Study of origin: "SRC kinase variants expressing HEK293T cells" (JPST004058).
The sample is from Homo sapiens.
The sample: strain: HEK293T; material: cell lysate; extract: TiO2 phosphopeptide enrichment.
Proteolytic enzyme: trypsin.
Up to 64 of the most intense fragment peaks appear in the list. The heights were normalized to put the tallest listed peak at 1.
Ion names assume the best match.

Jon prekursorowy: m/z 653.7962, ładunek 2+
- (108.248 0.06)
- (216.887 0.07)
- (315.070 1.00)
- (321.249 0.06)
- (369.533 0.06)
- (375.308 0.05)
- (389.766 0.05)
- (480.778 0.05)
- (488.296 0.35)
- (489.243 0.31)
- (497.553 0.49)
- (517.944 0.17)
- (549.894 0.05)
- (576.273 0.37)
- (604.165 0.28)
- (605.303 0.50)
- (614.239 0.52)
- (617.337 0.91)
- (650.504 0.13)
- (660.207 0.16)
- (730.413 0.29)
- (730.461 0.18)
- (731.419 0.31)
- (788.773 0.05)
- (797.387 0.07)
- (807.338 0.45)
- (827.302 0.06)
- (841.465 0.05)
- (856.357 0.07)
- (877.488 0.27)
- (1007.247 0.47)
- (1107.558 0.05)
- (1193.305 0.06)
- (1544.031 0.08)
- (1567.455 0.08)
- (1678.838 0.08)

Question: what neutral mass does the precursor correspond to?
By the relation M = (m/z − 1.00728) × 2, M is 1305.578 Da.

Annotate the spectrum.
y4+ (488.296), y5+ +E (617.337), y6+ +I (730.413), y7+ +F (877.488), b2+ +Y(+79.97)A (315.070)

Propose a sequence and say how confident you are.
Y(+79.97)ADFIEANRK
Confidence: 99%

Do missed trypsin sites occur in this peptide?
1 missed, following R9.

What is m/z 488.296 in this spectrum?
That peak, m/z 488.296, is y4+: the last 4 residues (ANRK), charge 1+.